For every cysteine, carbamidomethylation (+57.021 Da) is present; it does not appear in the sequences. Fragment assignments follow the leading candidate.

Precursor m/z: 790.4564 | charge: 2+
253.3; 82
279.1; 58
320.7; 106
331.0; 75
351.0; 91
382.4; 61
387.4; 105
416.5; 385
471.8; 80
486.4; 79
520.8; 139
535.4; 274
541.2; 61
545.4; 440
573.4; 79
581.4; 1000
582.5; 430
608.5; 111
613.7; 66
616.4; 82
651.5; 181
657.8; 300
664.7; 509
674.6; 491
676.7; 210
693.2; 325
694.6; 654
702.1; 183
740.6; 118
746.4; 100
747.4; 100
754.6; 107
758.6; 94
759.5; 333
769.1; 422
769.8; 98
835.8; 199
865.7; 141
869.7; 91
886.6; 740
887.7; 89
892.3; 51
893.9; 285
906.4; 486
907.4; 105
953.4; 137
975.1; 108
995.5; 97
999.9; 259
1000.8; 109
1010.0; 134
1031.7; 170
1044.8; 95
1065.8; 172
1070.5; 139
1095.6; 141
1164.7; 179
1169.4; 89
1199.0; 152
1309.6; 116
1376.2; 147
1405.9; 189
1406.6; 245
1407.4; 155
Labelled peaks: y3 = 416.5, y4 = 545.4, y5 = 674.6, y7 = 886.6, y8 = 999.9, y9 = 1070.5, y10 = 1199.0, y11++ = 664.7, b2 = 253.3, b3 = 382.4, b5 = 581.4, b6 = 694.6, b10 = 1164.7, b12 = 1405.9, b5 iso1 = 582.5, y7 iso1 = 887.7, y8 iso1 = 1000.8
Top candidate: (+26.02)-LLEQALVIEEQLR (good)
Modified residues: an acetaldehyde adduct on the N-terminus; Precursor error: +0.1 ppm; Share of listed intensity explained: 45%; Cleavages seen: 9 of 12; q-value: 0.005; Observed mass: 1578.898 Da; Stretches of unproven order: L1-L2, V7-I8, Q11-L12

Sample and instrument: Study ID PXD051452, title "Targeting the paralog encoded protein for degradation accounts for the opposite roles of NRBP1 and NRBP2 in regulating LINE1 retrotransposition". This sample is of Homo sapiens origin. The sample: strain: MCF-7; material: cells; extract: immunoprecipitate, in-gel trypsin digest. Proteolytic enzyme: trypsin. Low-resolution MS/MS; allow 0.5 m/z on fragment masses.